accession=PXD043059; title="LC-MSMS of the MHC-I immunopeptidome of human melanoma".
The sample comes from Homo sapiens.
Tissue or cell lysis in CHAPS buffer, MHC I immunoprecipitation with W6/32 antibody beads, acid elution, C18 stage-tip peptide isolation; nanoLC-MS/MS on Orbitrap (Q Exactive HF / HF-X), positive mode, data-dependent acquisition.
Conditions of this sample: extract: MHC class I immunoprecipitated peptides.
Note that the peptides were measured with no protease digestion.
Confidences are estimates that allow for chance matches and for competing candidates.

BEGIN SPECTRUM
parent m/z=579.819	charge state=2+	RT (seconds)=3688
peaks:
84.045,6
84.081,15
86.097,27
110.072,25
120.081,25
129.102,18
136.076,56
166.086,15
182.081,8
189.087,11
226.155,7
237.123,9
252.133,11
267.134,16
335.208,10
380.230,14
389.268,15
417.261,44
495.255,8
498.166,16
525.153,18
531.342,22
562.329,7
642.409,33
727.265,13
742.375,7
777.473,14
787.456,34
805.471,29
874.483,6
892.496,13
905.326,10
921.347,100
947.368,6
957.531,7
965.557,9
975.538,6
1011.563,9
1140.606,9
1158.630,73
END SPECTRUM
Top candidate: RFIPKYSTF
Confidence: 99%
Runners-up: nothing close
PTMs: none | Elemental formula: C57H83N13O13 | Calculated monoisotopic mass: 1157.6233 Da | Explained intensity: 56% | Cleavages seen: 5 of 8 | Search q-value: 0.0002 | Source protein: Nuclear envelope integral membrane protein 2 (NEMP2, A6NFY4) | Residues: 200-208 | Taxon: Homo sapiens | Precursor neutral mass: 1157.623 Da | Order not shown by the fragments: R1-I3, P4-K5
Fragment annotation:
y1 +F 166.09
y2 +T 267.13
y6 742.38
b3 +RFI 417.26
b5 +PK 642.41
b6 +Y 805.47
b7 +S 892.50
b6-18 787.46
b8-18 975.54
a3 389.27
a6 777.47
p 1158.63
internal ST 189.09
internal PK 226.16
Imm-K-17 84.08
Imm-L/I 86.10
Imm-F 120.08
Imm-Y 136.08